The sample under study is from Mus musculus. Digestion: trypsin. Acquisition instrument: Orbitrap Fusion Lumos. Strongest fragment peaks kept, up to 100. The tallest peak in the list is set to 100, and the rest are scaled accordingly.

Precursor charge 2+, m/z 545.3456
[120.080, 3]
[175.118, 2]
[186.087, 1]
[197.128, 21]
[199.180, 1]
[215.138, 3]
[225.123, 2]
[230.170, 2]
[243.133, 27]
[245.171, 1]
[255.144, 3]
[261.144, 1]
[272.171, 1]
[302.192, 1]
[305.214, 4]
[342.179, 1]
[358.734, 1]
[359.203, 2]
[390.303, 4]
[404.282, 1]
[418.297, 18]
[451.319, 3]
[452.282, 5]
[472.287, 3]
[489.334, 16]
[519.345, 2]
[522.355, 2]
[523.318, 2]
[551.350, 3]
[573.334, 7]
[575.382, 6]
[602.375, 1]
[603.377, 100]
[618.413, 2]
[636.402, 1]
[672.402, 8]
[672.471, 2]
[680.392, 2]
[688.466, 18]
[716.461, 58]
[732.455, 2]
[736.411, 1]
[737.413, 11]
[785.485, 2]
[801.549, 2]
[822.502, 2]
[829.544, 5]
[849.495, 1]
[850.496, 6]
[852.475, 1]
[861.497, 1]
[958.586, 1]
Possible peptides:
* [TMTpro]-LANILEL | fairly confident, 90%
* [TMTpro]-LANLIEI | doubtful, 5%
These differ only by I and L, which have the same mass.
Modifications: a TMTpro tag on the N-terminus; Monoisotopic mass: 1088.6766 Da; Mass error: +0.0 ppm
Fragment matches (top candidate):
internal-AN	186.087
y2-H2O	243.133
y2	261.144
whole tag	305.214
a1	390.303
b1	418.297
b2	489.334
a3	575.382
b3	603.377
a4	688.466
b4	716.461
a5	801.549
b5	829.544
b6	958.586
Likely interfering peptide: [TMTpro]-FVEGLIVTLSPR/3 at m/z 545.66, with y1 175.118, y2 272.171, y3 359.203, y4 472.287, b2 551.350, y5 573.334, y6 672.402, b3 680.392, b4 737.413, y7 785.485, b5 850.496